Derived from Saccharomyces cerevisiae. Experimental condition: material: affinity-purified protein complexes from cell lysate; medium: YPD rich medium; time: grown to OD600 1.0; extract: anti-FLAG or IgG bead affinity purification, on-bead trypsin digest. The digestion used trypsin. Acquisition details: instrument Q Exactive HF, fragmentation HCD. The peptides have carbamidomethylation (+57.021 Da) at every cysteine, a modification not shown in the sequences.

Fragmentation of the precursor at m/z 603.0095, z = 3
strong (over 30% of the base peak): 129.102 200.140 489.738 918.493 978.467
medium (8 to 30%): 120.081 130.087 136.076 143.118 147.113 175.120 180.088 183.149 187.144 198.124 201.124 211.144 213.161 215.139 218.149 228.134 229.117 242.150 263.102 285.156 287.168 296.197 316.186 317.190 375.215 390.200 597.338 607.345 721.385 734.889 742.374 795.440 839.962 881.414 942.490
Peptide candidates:
1. KPLNQLEESSRPPLAK [85%]
Theoretical neutral mass: 1805.9999 Da | Mass error: +3.7 ppm | Source protein: Heat shock protein 42 (HSP42, Q12329) | Location: 196-211 | Specificity: one end was not made by the enzyme
Peak identities: y1-H2O = 129.10, y1-NH3 = 130.09, y1 = 147.11, y2-H2O = 200.14, y2-NH3 = 201.12, y2 = 218.15, p-NH3+++ = 597.34, y13++ = 734.89, b14++ = 795.44, y15++ = 839.96